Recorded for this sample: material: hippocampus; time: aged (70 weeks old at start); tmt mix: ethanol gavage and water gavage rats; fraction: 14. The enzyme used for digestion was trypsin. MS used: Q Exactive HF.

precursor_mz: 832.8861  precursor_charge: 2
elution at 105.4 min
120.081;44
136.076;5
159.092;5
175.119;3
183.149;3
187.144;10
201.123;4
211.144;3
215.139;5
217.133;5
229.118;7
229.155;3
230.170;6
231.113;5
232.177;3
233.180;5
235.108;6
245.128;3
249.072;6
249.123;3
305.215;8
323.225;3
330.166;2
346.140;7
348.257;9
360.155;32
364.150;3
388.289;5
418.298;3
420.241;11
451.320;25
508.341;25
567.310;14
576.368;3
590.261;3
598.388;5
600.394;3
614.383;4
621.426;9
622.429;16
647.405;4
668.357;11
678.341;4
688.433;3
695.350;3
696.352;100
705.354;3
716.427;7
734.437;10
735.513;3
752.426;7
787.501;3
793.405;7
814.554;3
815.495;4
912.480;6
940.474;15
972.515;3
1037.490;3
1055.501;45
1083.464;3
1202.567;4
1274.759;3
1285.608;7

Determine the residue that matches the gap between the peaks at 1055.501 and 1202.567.
The spacing comes out at 147.066. That corresponds to phenylalanine (F), residue mass 147.068.

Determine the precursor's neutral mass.
1663.758 Da, calculated as (m/z − 1.00728) × 2.

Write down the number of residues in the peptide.
Residues: 11.

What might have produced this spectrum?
{"(tmtpro)-DFEPFDFTLDD": 0.99}

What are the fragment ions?
- F immonium, 120.081
- TL-CO internal, 187.144
- LD-CO internal, 201.123
- TL internal, 215.139
- PF-CO internal, 217.133
- LD internal, 229.118
- FT-H2O internal, 231.113
- PF internal, 245.128
- y2, 249.072
- FT internal, 249.123
- intact tag, 305.215
- TLD internal, 330.166
- DFT-H2O internal, 346.140
- PFD internal, 360.155
- DFT internal, 364.150
- b1, 420.241
- b2, 567.310
- a3, 668.357
- b3-H2O, 678.341
- b3, 696.352
- b4, 793.405
- a5, 912.480
- b5, 940.474
- b6-H2O, 1037.490
- b6, 1055.501
- b7, 1202.567
- b8-H2O, 1285.608

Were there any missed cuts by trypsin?
Missed cleavages: none.

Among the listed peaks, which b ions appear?
b1, b2, b3, b4, b5, b6 and b7.

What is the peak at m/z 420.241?
The peak at m/z 420.241 is assigned to b1, which represents the first residue (D), charge 1+.